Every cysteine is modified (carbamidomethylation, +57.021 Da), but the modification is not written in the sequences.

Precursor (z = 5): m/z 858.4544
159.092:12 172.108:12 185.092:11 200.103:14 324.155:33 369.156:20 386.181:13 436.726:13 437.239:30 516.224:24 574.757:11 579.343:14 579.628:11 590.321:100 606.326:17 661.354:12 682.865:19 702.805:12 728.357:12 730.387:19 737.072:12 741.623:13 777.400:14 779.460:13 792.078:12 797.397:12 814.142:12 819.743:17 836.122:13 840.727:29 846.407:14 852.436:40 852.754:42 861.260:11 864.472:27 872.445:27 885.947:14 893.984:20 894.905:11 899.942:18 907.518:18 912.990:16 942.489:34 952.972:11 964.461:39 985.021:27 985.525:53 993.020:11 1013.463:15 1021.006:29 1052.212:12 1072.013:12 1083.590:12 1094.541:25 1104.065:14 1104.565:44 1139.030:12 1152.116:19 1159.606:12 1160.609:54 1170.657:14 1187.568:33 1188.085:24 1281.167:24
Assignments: nothing assigned
Proposed peptides: no peptide assigned

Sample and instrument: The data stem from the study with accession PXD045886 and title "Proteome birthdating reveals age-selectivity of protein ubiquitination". The sample originates from Homo sapiens. Conditions of this sample: treatment: vehicle (DMSO). Protease for the digest: trypsin. MS2 spectra: HCD, acquired on Orbitrap Fusion Lumos.